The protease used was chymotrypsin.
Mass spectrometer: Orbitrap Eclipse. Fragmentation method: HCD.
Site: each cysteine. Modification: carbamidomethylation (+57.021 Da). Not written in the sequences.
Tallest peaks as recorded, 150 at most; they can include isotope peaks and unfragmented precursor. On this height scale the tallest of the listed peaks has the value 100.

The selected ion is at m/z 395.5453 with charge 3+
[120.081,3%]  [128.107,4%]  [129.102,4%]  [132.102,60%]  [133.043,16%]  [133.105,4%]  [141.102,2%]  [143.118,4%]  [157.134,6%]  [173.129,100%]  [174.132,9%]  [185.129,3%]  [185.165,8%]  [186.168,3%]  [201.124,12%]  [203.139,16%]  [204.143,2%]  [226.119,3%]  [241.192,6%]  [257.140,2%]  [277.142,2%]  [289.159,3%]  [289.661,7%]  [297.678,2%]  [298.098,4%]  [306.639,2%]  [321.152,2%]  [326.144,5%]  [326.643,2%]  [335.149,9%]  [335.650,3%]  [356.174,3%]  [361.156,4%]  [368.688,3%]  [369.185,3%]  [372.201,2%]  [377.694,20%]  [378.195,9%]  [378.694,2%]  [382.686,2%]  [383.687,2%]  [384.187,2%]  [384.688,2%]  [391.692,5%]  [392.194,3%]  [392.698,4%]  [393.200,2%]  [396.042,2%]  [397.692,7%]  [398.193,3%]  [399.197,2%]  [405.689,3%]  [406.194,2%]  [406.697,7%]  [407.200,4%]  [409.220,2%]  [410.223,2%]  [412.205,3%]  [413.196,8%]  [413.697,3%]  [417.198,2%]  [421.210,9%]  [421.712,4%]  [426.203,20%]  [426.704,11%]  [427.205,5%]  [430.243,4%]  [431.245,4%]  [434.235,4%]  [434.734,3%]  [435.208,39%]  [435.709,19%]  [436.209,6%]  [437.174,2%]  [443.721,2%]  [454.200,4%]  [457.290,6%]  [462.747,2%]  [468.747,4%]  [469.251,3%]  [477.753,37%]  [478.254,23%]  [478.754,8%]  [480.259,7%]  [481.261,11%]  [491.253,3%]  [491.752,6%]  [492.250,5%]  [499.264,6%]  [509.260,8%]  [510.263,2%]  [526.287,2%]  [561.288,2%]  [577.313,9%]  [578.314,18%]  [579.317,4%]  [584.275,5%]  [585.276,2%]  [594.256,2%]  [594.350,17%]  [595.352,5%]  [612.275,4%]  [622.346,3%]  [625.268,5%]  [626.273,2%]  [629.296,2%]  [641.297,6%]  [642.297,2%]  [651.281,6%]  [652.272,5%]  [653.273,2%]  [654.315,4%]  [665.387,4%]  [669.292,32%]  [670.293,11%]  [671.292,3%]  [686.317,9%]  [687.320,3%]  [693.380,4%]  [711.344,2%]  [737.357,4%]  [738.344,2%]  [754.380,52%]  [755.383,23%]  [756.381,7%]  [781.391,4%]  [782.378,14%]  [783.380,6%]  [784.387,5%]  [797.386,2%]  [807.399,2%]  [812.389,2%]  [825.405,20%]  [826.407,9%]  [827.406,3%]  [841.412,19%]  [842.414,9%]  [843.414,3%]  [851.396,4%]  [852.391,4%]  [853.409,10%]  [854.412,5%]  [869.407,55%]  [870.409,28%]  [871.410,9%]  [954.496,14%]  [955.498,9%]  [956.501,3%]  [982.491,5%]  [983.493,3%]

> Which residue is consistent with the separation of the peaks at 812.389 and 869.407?
A gap of 57.018 fits glycine (G), residue mass 57.021.

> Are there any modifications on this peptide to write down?
Modifications to report: none.

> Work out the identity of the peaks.
132.10,y1 +L
203.14,y2 +A
201.12,b2 +SI
361.16,b3 +C
654.32,b5 +HR
711.34,b6 +G
356.17,b6^2
812.39,b7 +T
406.70,b7^2
869.41,b8 +G
435.21,b8^2
982.49,b9 +I
491.75,b9^2
185.13,y2-18
397.69,b7-18^2
851.40,b8-18
426.20,b8-18^2
173.13,a2
784.39,a7
841.41,a8
954.50,a9
372.20,internal RGTG
454.20,internal CHR
133.04,Imm-C(cam)
133.11,y1 13C
174.13,a2 13C
204.14,y2 13C
398.19,b7-18^2 13C
407.20,b7^2 13C
426.70,b8-18^2 13C
427.21,b8-18^2 13C2
435.71,b8^2 13C
436.21,b8^2 13C2
492.25,b9^2 13C
842.41,a8 13C
843.41,a8 13C2
870.41,b8 13C
871.41,b8 13C2
955.50,a9 13C
956.50,a9 13C2
983.49,b9 13C

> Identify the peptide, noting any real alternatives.
- SICHRGTGIAL: very high

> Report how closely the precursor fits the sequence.
Taking 395.5450 as the calculated m/z, the error equals +0.8 ppm.

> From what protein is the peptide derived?
Succinate dehydrogenase cytochrome b560 subunit, mitochondrial (SDHC, Q99643), residues 68 to 78.